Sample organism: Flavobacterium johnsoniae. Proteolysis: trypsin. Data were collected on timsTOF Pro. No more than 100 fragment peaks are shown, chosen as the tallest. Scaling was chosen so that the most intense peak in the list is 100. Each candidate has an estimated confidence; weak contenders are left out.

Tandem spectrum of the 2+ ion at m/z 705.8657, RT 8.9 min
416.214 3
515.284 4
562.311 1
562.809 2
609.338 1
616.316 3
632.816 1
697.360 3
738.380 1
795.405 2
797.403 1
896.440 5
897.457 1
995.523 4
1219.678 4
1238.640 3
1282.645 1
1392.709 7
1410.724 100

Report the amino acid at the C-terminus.
That is lysine (K).

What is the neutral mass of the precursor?
Using (m/z − 1.00728) × 2, the mass is 1409.717 Da.

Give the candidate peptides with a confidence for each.
TADKVTGEYNGKK (confidence 99%)

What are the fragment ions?
b4 416.21
b5 515.28
y10 2+ 562.31
y5 609.34
b12 2+ 632.82
p-NH3 2+ 697.36
y6 738.38
y7 795.41
y8 896.44
y9 995.52
y11 1238.64
p 1410.72

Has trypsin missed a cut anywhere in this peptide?
The peptide has 2, after K4 and K12.